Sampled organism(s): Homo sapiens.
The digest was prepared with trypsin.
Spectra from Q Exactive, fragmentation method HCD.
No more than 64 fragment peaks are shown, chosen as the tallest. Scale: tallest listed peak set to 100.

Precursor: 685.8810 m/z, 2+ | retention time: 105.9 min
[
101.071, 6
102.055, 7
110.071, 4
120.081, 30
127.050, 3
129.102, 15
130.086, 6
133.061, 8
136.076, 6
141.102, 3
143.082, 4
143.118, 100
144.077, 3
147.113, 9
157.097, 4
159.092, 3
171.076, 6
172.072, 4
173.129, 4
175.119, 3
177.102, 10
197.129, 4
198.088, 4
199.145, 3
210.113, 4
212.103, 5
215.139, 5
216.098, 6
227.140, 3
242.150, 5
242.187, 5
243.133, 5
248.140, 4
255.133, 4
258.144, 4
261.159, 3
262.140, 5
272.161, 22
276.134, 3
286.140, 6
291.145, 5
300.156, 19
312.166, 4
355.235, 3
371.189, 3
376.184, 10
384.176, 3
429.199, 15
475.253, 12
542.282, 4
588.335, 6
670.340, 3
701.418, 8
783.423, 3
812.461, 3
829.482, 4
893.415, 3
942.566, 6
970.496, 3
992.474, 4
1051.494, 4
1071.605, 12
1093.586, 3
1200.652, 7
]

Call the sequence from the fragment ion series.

A precursor at m/z 685.8810 with charge 2+ means a neutral mass of 1369.747 Da.

Series: y; read from: C-terminus; start: water plus a proton (19.018):
y1 147.113: +128.095 = K
y2 262.140: +115.027 = D
y3 376.184: +114.044 = N
y4 475.253: +99.069 = V
y5 588.335: +113.082 = L/I
y6 701.418: +113.083 = L/I
y7 829.482: +128.064 = Q
y8 942.566: +113.084 = L/I
y9 1071.605: +129.039 = E
y10 1200.652: +129.047 = E
Going from the last y ion to the whole peptide (MH+): 170.10 = L/I with the terminal +57.02

The b ladder begins at 1.007 (a proton) and is read from the N-terminus:
b2 300.156: +299.149 = a gap consistent with L/I + W
b3 429.199: +129.043 = E
b4 542.282: +113.083 = L/I
b5 670.340: +128.058 = Q
b6 783.423: +113.083 = L/I

The matched sequence, [Carbamidomethyl]-IEELQLIVNDK, has a theoretical mass of 1369.745 Da. The masses do not tell L from I, so that choice is not read from the ladders.

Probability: 0.90
What each peak is: 101.071 imm. Q; 102.055 imm. E; 129.102 y1-H2O; 130.086 y1-NH3; 143.118 a1; 147.113 y1; 215.139 int(EL-CO); 242.150 int(LQ); 243.133 int(EL); 262.140 y2; 272.161 a2; 300.156 b2; 355.235 int(LQL); 376.184 y3; 429.199 b3; 475.253 y4; 542.282 b4; 588.335 y5; 670.340 b5; 701.418 y6; 783.423 b6; 829.482 y7; 942.566 y8; 1071.605 y9; 1200.652 y10